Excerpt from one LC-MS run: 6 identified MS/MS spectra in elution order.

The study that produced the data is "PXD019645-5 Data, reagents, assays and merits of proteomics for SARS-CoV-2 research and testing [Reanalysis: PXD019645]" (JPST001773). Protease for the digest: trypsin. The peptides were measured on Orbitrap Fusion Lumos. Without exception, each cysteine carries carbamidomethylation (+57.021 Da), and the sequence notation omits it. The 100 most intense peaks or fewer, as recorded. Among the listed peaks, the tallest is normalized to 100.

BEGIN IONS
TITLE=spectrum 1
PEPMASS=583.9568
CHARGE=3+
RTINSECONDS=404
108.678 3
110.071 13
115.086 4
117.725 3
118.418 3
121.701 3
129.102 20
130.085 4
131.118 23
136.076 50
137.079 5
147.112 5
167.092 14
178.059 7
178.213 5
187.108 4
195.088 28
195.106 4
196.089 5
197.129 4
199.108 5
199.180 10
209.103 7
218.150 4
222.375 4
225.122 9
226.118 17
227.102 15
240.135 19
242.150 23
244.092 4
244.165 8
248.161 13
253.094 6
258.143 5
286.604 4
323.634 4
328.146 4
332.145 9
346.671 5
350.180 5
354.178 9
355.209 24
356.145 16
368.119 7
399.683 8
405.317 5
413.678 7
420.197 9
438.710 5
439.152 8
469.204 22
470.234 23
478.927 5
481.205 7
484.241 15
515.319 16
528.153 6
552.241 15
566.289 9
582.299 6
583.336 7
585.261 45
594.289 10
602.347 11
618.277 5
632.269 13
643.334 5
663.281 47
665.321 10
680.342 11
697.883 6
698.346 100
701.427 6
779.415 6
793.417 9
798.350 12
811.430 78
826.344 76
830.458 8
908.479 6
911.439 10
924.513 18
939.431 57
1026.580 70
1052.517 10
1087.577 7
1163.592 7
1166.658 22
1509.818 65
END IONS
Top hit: GHPQQDYLIIDDHAK (confidence 99%)
Chemical formula: C77H116N22O25 | Share of listed intensity explained: 56%
Identified fragments:
y1 147.112
y2 218.150
y3 355.209
y4 470.234
y6 698.346
y7 811.430
y8 924.513
y9 1087.577
b2 195.088
b4 420.197
b6 663.281
b6^2 332.145
b7 826.344
b7^2 413.678
b8 939.431
b9 1052.517
y1-18 129.102
y1-17 130.085
y6-18 680.342
y7-18 793.417
b6-17^2 323.634
a2 167.092
a7 798.350
a8 911.439
internal-HA 209.103
internal-PQ 226.118
internal-QD 244.092
internal-DH 253.094
internal-PQQ 354.178
internal-DDH 368.119
internal-PQQD 469.204
internal-IDDH 481.205
internal-PQQDY 632.269
immonium H 110.071
immonium Y 136.076
immonium Y M+1 137.079
b2 M+1 196.089

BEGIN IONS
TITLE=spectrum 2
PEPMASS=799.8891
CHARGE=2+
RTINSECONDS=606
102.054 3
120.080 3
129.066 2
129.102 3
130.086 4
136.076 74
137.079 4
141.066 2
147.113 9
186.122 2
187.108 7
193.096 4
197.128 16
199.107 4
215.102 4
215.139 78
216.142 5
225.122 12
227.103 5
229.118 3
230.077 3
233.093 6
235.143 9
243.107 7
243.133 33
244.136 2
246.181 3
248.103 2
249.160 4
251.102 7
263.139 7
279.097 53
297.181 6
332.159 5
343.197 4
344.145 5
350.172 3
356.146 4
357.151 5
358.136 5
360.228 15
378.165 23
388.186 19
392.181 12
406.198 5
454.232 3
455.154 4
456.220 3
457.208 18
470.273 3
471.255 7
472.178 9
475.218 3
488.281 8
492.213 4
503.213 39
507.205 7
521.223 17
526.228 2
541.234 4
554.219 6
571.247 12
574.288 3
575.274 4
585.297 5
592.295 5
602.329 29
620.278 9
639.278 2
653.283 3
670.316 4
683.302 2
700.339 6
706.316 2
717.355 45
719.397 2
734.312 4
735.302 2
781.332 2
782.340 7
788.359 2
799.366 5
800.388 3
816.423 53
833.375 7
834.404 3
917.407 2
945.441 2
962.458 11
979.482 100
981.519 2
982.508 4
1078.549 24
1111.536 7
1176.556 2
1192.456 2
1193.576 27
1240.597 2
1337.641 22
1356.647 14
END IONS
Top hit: ELYDVYVDNQNVK (confidence 99%)
Chemical formula: C71H107N17O25 | Share of listed intensity explained: 77%
Identified fragments:
y1 147.113
y2 246.181
y3 360.228
y4 488.281
y5 602.329
y6 717.355
y7 816.423
y8 979.482
y9 1078.549
y10 1193.576
y11 1356.647
b2 243.133
b3 406.198
b4 521.223
y1-18 129.102
y1-17 130.086
y3-17 343.197
y4-18 470.273
y4-17 471.255
y5-17 585.297
y6-18^2 350.172
y8-17 962.458
y10-17 1176.556
y11-17^2 670.316
b2-18 225.122
b3-18 388.186
b4-18 503.213
a1 102.054
a2 215.139
internal-DV-28 187.108
internal-DV 215.102
internal-DN 230.077
internal-VY-28 235.143
internal-NQ 243.107
internal-YD-28 251.102
internal-VY 263.139
internal-YD 279.097
internal-NQN 357.151
internal-DNQ 358.136
internal-YDV 378.165
internal-LYD 392.181
internal-NQNV 456.220
internal-DNQN 472.178
immonium Y 136.076
immonium Y M+1 137.079
a2 M+1 216.142
b2 M+1 244.136

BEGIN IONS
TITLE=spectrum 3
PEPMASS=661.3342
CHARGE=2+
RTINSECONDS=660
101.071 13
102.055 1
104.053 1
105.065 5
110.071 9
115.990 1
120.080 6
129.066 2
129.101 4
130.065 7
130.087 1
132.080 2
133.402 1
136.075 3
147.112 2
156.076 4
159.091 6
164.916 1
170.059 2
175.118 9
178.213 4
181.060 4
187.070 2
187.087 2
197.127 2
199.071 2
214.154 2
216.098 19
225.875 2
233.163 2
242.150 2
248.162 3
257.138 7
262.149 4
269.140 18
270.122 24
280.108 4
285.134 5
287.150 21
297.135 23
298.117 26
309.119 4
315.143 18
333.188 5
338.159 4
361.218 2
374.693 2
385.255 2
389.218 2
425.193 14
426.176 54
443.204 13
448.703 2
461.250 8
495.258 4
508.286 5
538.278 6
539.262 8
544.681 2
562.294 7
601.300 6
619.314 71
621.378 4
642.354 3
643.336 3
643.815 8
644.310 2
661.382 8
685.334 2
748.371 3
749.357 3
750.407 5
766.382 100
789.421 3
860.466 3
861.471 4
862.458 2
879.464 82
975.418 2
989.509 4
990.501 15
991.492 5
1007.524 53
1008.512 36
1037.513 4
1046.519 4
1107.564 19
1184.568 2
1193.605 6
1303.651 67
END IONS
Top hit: QWQLFGTQASR (confidence 99%)
Chemical formula: C59H88N18O17 | Share of listed intensity explained: 63%
Identified fragments:
y1 175.118
y2 262.149
y3 333.188
y4 461.250
y5 562.294
y6 619.314
y7 766.382
y8 879.464
y9 1007.524
y10 1193.605
b2 315.143
b3 443.204
y6-18 601.300
y7-18 748.371
y7-17 749.357
y7-18^2 374.693
y9-18 989.509
y9-17 990.501
y9-18^2 495.258
b2-18 297.135
b2-17 298.117
b3-18 425.193
b3-17 426.176
b4-18 538.278
b4-17 539.262
b5-18 685.334
a1 101.071
a2 287.150
internal-QL-28 214.154
internal-QL 242.150
internal-QLF 389.218
immonium F 120.080
immonium W 159.091

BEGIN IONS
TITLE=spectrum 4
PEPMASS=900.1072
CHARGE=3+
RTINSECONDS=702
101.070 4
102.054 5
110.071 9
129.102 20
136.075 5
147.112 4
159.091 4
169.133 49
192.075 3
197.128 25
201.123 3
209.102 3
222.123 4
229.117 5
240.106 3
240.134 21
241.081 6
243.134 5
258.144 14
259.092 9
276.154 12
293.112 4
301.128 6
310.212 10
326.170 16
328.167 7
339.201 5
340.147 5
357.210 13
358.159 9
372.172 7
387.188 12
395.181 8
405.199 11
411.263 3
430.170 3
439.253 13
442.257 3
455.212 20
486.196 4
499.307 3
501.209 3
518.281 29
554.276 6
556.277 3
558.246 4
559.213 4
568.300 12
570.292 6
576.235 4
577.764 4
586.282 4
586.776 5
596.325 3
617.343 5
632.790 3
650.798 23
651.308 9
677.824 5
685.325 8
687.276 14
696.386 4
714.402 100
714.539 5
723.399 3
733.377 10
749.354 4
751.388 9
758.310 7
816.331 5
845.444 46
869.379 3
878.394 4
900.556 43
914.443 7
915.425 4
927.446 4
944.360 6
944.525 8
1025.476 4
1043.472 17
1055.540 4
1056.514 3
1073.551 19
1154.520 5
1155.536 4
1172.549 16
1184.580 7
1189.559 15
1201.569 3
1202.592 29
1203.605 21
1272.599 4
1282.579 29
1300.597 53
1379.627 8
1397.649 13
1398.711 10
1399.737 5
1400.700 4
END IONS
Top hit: EKVWAHYEEQPVEEVMPVLEEK (confidence 99%)
Chemical formula: C122H184N28O39S | Share of listed intensity explained: 80%
Identified fragments:
y1 147.112
y2 276.154
y3 405.199
y4 518.281
y5 617.343
y6 714.402
y7 845.444
y8 944.525
y9 1073.551
y10 1202.592
y12 1398.711
b2 258.144
b3 357.210
b6 751.388
b7 914.443
b9 1172.549
b9^2 586.776
b10 1300.597
b10^2 650.798
b11 1397.649
b15^2 927.446
y1-18 129.102
y3-18 387.188
y6-18 696.386
y9-18 1055.540
y9-17 1056.514
y10-18 1184.580
b2-18 240.134
b3-18 339.201
b5-18 596.325
b6-18 733.377
b8-18 1025.476
b9-18 1154.520
b9-18^2 577.764
b10-18 1282.579
b11-18 1379.627
b14-17^2 869.379
a1 102.054
a10 1272.599
internal-PV-28 169.133
internal-PV 197.128
internal-VE-28 201.123
internal-AH 209.102
internal-VE 229.117
internal-EE-18 241.081
internal-LE 243.134
internal-EE 259.092
internal-YE 293.112
internal-HY 301.128
internal-PVL 310.212
internal-PVE 326.170
internal-VMP 328.167
internal-VEE-18 340.147
internal-VEE 358.159
internal-WAH 395.181
internal-HYE 430.170
internal-PVLE 439.253
internal-PVEE 455.212
internal-AHYE 501.209
internal-WAHY 558.246
internal-HYEE 559.213
internal-PVLEE 568.300
internal-PVEEVM 685.325
immonium Q 101.070
immonium H 110.071
immonium Y 136.075
immonium W 159.091
y10 M+1 1203.605

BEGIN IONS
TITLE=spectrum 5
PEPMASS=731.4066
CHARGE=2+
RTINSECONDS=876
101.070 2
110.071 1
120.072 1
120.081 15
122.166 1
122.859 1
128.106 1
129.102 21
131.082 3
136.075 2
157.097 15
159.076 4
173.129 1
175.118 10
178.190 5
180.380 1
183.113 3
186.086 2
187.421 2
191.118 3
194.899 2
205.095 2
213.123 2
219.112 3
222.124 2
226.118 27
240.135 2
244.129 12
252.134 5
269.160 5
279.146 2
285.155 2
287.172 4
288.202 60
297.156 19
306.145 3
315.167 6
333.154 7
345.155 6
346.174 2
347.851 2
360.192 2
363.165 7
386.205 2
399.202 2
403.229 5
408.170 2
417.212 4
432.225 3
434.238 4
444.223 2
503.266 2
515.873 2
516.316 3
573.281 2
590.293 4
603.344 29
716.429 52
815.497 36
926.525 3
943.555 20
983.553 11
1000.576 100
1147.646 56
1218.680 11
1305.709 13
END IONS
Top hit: GVSAFGQVISLDLR (confidence 99%)
Chemical formula: C65H108N18O20 | Share of listed intensity explained: 89%
Identified fragments:
y1 175.118
y2 288.202
y3 403.229
y4 516.316
y5 603.344
y6 716.429
y7 815.497
y8 943.555
y9 1000.576
y10 1147.646
y11 1218.680
y12 1305.709
b2 157.097
b3 244.129
b4 315.167
y3-17 386.205
y8-17 926.525
y9-17 983.553
b3-18 226.118
b4-18 297.156
b5-18 444.223
a2 129.102
a4 287.172
internal-SA-28 131.082
internal-SA 159.076
internal-GQ 186.086
internal-AF-28 191.118
internal-FG 205.095
internal-AF 219.112
internal-GQV 285.155
internal-SAF 306.145
internal-FGQ 333.154
internal-SAFG 363.165
internal-FGQV 432.225
immonium Q 101.070
immonium F 120.081

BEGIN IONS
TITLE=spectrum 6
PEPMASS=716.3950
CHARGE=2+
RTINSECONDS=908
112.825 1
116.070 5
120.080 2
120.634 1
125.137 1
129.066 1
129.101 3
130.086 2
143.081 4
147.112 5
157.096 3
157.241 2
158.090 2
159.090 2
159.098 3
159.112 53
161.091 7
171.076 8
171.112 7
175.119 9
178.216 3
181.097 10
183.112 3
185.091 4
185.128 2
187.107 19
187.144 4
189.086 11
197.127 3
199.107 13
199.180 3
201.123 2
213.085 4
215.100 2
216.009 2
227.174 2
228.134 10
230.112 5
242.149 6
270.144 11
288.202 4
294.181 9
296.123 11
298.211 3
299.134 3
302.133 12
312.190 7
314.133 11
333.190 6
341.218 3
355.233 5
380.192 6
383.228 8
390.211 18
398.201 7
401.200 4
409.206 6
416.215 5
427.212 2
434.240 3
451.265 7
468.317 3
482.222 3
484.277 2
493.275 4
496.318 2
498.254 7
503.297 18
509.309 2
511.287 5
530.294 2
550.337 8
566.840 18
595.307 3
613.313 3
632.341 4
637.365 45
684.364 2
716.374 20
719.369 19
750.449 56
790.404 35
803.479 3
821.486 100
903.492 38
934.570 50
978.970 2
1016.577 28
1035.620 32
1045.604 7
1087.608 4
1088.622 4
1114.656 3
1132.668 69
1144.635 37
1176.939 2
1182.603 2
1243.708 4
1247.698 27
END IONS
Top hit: STVGALLASELGWK (confidence 99%)
Chemical formula: C65H106N16O20 | Share of listed intensity explained: 29%
Identified fragments:
y1 147.112
y2 333.190
y3 390.211
y4 503.297
y5 632.341
y6 719.369
y7 790.404
y8 903.492
y9 1016.577
y10 1087.608
y11 1144.635
y12 1243.708
b2 189.086
b5 416.215
y1-18 129.101
y1-17 130.086
b2-18 171.076
b3-18 270.144
b5-18 398.201
b6-18 511.287
a2 161.091
internal-VGA 228.134
internal-GAL 242.149
internal-ALL 298.211
internal-VGAL 341.218
internal-GALL 355.233
internal-LASE 401.200
immonium W 159.090